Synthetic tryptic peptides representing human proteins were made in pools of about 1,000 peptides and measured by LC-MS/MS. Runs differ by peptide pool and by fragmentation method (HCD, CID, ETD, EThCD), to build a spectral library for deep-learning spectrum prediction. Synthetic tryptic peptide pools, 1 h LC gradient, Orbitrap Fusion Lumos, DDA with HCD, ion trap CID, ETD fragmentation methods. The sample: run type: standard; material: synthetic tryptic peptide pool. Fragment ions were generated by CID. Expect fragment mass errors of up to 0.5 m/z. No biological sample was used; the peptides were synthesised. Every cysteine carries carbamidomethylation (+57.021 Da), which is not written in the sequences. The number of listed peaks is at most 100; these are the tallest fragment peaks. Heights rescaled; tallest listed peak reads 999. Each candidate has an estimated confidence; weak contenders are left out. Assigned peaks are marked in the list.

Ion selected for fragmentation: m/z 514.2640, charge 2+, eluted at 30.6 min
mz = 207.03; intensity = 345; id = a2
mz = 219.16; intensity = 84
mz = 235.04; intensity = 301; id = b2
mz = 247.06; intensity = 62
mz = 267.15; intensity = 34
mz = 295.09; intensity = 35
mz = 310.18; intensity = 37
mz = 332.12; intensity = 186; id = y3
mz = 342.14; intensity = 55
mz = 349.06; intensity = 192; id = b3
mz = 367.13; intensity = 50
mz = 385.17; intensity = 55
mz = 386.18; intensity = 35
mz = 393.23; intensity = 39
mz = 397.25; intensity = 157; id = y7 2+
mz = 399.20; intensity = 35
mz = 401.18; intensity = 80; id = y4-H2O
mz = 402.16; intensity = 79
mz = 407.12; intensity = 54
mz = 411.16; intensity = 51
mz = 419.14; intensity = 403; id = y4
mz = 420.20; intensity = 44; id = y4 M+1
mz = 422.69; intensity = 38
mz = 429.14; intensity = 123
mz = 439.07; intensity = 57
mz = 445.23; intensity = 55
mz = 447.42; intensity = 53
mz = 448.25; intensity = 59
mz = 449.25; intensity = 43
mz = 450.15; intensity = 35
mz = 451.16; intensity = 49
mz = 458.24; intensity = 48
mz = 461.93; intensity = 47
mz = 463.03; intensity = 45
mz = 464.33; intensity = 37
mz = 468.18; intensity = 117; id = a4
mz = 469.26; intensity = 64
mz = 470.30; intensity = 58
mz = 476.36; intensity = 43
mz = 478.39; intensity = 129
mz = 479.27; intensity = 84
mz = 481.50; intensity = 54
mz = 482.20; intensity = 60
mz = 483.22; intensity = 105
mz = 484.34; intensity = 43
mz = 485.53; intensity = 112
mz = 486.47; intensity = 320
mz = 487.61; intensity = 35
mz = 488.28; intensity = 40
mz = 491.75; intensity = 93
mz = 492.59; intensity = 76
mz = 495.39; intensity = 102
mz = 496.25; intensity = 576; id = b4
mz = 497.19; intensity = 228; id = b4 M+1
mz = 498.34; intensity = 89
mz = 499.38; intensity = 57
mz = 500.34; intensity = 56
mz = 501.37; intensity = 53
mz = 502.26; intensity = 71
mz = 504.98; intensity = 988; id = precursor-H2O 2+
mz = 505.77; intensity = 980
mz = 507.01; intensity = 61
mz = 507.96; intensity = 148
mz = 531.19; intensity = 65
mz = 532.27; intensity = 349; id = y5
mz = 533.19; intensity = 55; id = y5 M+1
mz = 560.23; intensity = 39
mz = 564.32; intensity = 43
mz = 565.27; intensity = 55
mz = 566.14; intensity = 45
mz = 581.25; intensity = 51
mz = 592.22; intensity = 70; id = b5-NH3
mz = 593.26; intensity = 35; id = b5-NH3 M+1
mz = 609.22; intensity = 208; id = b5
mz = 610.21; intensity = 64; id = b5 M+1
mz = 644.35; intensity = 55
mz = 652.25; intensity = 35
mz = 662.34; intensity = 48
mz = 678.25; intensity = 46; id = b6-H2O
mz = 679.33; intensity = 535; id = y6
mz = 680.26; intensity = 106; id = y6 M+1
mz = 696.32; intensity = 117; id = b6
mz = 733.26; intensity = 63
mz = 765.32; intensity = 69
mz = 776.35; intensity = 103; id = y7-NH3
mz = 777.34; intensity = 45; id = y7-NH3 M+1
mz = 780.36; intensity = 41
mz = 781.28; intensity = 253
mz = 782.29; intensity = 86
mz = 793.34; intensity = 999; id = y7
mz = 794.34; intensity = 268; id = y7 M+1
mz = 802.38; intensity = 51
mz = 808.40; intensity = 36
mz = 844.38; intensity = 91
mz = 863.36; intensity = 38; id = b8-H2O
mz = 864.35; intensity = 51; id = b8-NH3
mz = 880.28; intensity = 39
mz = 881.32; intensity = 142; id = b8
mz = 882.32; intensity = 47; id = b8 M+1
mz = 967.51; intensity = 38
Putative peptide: AYNFLSGQK
How sure: confident, 99%
PTMs: none
Theoretical neutral mass: 1026.5134 Da
Share of listed intensity explained: 55%
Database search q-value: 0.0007
Neutral mass: 1026.513 Da
Order not fixed by the main ion series: A1-Y2, G7-Q8